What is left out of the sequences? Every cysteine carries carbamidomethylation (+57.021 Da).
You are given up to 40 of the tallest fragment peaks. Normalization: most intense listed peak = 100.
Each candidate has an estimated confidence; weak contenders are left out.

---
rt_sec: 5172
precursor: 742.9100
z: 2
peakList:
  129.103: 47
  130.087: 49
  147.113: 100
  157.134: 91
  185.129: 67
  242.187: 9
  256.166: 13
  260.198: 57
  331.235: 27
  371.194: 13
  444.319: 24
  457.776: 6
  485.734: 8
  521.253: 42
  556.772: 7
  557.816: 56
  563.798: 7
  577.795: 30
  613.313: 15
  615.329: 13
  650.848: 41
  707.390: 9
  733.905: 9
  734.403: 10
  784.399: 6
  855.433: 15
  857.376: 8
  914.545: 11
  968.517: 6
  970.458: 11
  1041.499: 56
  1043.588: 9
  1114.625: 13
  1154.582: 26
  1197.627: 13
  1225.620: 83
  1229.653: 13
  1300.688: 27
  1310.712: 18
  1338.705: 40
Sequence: AIADAEQRGELALK, 50%; AIADAEQRGELAIK, 50%
Mass alone cannot separate the I and L versions.
Fragment matches (top candidate):
147.113  y1
157.134  a2
1225.620  b12
185.129  b2
260.198  y2
557.816  y10^2+
1041.499  b10
130.087  y1-NH3
129.103  y1-H2O
521.253  b10^2+
650.848  y12^2+
1338.705  b13
577.795  b11^2+
331.235  y3
1300.688  y12
1154.582  b11
444.319  y4
1310.712  a13
613.313  b12^2+
855.433  b8
1197.627  a12
256.166  b3
1114.625  y10
615.329  y11^2+
1229.653  y11
371.194  b4
914.545  y8
734.403  precursor-NH3^2+
242.187  y2-H2O
707.390  y13^2+
733.905  precursor-H2O^2+
1043.588  y9
457.776  y8^2+

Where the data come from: Taxonomy: Homo sapiens. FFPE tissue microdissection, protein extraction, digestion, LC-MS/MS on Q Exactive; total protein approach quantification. The sample: material: colorectal tissue, microdissected cells (FFPE); clinical group: normal mucosa. Fragmentation used: HCD.